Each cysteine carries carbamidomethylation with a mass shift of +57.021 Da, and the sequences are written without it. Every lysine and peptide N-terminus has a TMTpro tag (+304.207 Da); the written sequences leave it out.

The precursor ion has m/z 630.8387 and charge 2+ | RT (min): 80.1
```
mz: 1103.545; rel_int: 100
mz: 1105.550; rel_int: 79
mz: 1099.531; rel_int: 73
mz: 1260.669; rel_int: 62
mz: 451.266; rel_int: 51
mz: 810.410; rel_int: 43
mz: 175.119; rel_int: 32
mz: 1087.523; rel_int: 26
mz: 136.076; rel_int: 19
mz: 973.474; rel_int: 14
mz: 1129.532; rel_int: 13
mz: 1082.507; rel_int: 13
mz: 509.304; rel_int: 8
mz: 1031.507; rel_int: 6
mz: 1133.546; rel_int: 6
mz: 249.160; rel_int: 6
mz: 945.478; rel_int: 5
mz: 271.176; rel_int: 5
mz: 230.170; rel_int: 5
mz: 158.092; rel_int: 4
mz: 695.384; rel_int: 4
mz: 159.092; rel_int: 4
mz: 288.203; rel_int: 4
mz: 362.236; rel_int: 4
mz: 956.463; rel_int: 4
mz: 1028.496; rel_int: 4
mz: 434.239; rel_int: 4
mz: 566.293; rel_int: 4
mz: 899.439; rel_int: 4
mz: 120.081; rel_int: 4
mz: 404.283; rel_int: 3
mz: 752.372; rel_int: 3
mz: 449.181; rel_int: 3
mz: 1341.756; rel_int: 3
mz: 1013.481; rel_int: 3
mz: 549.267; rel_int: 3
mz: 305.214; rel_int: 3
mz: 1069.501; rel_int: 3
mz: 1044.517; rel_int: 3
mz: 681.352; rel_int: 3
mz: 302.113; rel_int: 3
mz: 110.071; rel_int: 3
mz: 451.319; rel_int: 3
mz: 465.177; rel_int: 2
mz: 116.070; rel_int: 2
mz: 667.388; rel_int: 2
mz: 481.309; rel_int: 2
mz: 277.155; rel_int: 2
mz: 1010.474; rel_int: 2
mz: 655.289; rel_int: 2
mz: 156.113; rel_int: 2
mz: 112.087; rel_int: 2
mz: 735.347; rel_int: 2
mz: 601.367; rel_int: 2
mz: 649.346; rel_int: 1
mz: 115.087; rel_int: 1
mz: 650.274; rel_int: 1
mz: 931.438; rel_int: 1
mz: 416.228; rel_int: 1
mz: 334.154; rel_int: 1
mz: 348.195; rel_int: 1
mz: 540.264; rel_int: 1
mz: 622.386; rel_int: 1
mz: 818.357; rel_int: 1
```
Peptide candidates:
1. GFWDYIR (prob. 0.99)
Elemental formula: C55[13C]7H86N12[15N]2O14
Bond coverage: 6 of 6
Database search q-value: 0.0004
Observed mass: 1259.663 Da
Peaks accounted for:
```
mz: 1103.545; rel_int: 100; id: unassigned
mz: 1105.550; rel_int: 79; id: unassigned
mz: 1099.531; rel_int: 73; id: unassigned
mz: 1260.669; rel_int: 62; id: precursor
mz: 451.266; rel_int: 51; id: y3
mz: 810.410; rel_int: 43; id: b4
mz: 175.119; rel_int: 32; id: y1
mz: 1087.523; rel_int: 26; id: unassigned
mz: 136.076; rel_int: 19; id: imm Y
mz: 973.474; rel_int: 14; id: b5
mz: 1129.532; rel_int: 13; id: unassigned
mz: 1082.507; rel_int: 13; id: unassigned
mz: 509.304; rel_int: 8; id: b2
mz: 1031.507; rel_int: 6; id: unassigned
mz: 1133.546; rel_int: 6; id: unassigned
mz: 249.160; rel_int: 6; id: unassigned
mz: 945.478; rel_int: 5; id: a5
mz: 271.176; rel_int: 5; id: y2-NH3
mz: 230.170; rel_int: 5; id: unassigned
mz: 158.092; rel_int: 4; id: y1-NH3
mz: 695.384; rel_int: 4; id: b3
mz: 159.092; rel_int: 4; id: imm W
mz: 288.203; rel_int: 4; id: y2
mz: 362.236; rel_int: 4; id: b1
mz: 956.463; rel_int: 4; id: unassigned
mz: 1028.496; rel_int: 4; id: unassigned
mz: 434.239; rel_int: 4; id: y3-NH3
mz: 566.293; rel_int: 4; id: y4
mz: 899.439; rel_int: 4; id: y6
mz: 120.081; rel_int: 4; id: imm F
mz: 404.283; rel_int: 3; id: unassigned
mz: 752.372; rel_int: 3; id: y5
mz: 449.181; rel_int: 3; id: int. FWD
mz: 1341.756; rel_int: 3; id: unassigned
mz: 1013.481; rel_int: 3; id: unassigned
mz: 549.267; rel_int: 3; id: y4-NH3
mz: 305.214; rel_int: 3; id: intact tag
mz: 1069.501; rel_int: 3; id: unassigned
mz: 1044.517; rel_int: 3; id: unassigned
mz: 681.352; rel_int: 3; id: unassigned
mz: 302.113; rel_int: 3; id: unassigned
mz: 110.071; rel_int: 3; id: unassigned
mz: 451.319; rel_int: 3; id: unassigned
mz: 465.177; rel_int: 2; id: int. WDY
mz: 116.070; rel_int: 2; id: unassigned
mz: 667.388; rel_int: 2; id: a3
mz: 481.309; rel_int: 2; id: a2
mz: 277.155; rel_int: 2; id: unassigned
mz: 1010.474; rel_int: 2; id: unassigned
mz: 655.289; rel_int: 2; id: unassigned
mz: 156.113; rel_int: 2; id: unassigned
mz: 112.087; rel_int: 2; id: imm R-NH3
mz: 735.347; rel_int: 2; id: y5-NH3
mz: 601.367; rel_int: 2; id: unassigned
mz: 649.346; rel_int: 1; id: unassigned
mz: 115.087; rel_int: 1; id: unassigned
mz: 650.274; rel_int: 1; id: unassigned
mz: 931.438; rel_int: 1; id: unassigned
mz: 416.228; rel_int: 1; id: unassigned
mz: 334.154; rel_int: 1; id: unassigned
mz: 348.195; rel_int: 1; id: unassigned
mz: 540.264; rel_int: 1; id: unassigned
mz: 622.386; rel_int: 1; id: unassigned
mz: 818.357; rel_int: 1; id: unassigned
```

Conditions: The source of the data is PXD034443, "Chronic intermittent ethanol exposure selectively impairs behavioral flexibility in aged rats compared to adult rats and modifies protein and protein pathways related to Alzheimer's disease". The biological material was derived from Rattus norvegicus. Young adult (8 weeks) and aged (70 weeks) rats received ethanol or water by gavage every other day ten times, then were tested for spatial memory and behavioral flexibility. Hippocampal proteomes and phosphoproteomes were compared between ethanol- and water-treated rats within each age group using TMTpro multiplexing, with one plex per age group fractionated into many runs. The protease here was trypsin. Measurements were performed with Q Exactive HF as the instrument.